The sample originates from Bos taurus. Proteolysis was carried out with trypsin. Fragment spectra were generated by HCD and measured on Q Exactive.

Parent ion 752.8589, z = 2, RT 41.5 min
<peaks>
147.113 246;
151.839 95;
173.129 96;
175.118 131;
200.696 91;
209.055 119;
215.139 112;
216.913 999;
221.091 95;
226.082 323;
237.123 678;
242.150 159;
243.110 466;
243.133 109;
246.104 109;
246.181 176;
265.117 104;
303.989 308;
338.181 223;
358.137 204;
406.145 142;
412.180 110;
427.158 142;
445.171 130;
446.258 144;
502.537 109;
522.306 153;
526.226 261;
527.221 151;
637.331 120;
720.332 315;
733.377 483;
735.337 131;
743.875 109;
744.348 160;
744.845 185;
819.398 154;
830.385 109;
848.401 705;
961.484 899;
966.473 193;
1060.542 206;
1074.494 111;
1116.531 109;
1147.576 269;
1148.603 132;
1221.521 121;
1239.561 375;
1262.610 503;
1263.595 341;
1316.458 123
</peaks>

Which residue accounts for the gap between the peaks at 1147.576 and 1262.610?
The two peaks differ by 115.034; this matches aspartate (D), residue mass 115.027.

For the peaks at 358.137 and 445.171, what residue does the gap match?
The difference is 87.034, which corresponds to serine (S), residue mass 87.032.

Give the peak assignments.
- y_1, 147.11
- b_2-NH3, 226.08
- b_2, 243.11
- y_2, 246.18
- b_3, 358.14
- b_4-H2O, 427.16
- b_4, 445.17
- y_4, 446.26
- b_5-H2O, 526.23
- y_7, 733.38
- p-NH3++, 744.35
- p-NH3++ M+1, 744.85
- y_8-H2O, 830.39
- y_8, 848.40
- y_9, 961.48
- y_10, 1060.54
- y_11, 1147.58
- y_12, 1262.61

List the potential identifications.
NQDSVIN(deam)GTEAEVK
Reliability: 99%

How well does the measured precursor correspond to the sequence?
Calculation gives m/z 752.8599, hence an error of -1.4 ppm.

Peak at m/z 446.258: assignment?
m/z 446.258 represents y_4, namely the last 4 residues (AEVK), charge 1+.